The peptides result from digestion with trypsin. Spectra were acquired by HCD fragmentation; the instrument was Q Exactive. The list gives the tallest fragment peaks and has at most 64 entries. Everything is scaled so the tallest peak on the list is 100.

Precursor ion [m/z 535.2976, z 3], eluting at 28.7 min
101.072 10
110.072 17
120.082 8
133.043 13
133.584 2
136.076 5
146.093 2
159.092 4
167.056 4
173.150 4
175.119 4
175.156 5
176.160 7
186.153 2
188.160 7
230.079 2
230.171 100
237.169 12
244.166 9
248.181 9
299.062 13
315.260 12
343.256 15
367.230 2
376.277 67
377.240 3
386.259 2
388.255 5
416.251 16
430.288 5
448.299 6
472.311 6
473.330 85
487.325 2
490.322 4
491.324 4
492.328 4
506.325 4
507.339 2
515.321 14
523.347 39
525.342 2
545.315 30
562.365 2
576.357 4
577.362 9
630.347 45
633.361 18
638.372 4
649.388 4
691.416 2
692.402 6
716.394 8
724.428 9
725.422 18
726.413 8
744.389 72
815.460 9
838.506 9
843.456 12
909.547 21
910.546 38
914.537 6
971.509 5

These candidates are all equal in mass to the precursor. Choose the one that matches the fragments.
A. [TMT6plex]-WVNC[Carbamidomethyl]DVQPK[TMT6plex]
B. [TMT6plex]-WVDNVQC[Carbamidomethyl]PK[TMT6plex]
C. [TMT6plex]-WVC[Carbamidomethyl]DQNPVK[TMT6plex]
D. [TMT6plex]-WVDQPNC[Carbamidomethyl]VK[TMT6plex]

B fits best. Matching the b and y ions to the spectrum gives 5 for A, 10 for B, 3 for C and 4 for D.

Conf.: almost certain, 99%
Marked peaks: 230.171 whole tag; 473.330 y2+; 744.389 b4+; 376.277 y1+; 630.347 b3+; 633.361 y3+; 416.251 b1+; 515.321 b2+; 133.043 immonium C(cam); 843.456 b5+; 237.169 y2++; 101.072 immonium Q; 815.460 a5+; 716.394 a4+; 971.509 b6+; 388.255 a1+; 159.092 immonium W; 230.079 int DN; 487.325 a2+